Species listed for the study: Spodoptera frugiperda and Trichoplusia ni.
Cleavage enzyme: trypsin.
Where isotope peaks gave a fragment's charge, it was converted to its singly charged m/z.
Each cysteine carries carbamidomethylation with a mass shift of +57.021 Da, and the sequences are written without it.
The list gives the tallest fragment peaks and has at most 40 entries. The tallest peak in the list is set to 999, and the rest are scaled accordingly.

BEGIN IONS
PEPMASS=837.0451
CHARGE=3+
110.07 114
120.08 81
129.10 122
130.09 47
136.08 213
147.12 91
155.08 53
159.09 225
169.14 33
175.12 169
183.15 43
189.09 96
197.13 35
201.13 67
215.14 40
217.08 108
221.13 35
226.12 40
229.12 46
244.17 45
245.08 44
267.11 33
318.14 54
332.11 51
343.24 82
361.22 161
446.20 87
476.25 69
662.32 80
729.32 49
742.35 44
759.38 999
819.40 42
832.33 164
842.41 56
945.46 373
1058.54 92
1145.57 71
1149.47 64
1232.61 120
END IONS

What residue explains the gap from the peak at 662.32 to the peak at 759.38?
Peak-to-peak difference 97.06; matches proline (P), residue mass 97.05.

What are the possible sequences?
SEDENKEPGYQSSLWPWDSVR
Probability correct: 0.99

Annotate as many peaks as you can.
Y immonium 136.08 | W immonium 159.09 | y1 175.12 | a2 189.09 | b2 217.08 | ED internal 245.08 | PGY internal 318.14 | b3 332.11 | y3 361.22 | PGYQ internal 446.20 | y4 476.25 | y5 662.32 | y6-17 742.35 | y6 759.38 | b7 832.33 | y7 945.46 | y8 1058.54 | y9 1145.57 | b10 1149.47 | y10 1232.61

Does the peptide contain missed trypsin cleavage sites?
1, after K6.